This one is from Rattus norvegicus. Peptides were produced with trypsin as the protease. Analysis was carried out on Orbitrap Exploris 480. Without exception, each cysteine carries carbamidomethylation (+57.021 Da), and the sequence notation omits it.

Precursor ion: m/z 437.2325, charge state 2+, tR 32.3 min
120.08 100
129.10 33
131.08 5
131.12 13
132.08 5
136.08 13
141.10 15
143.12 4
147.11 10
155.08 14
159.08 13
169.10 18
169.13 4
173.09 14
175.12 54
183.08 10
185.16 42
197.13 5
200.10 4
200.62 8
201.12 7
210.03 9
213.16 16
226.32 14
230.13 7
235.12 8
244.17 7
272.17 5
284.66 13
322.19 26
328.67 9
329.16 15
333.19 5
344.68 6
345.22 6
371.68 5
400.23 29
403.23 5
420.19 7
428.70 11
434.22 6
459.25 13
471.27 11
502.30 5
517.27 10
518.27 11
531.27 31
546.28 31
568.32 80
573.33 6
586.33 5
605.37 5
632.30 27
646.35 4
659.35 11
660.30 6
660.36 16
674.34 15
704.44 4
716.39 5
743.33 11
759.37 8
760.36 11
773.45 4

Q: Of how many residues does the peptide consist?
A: The peptide has 9 residues.

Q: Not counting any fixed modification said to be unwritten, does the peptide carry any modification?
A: No, nothing to report.

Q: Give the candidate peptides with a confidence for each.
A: {"TGFPAPGAR": "99%"}

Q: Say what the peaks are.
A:
120.08: imm F
568.32: y6
175.12: y1
400.23: y4
159.08: b2
284.66: y6 2+
471.27: y5
200.62: y4 2+
131.08: a2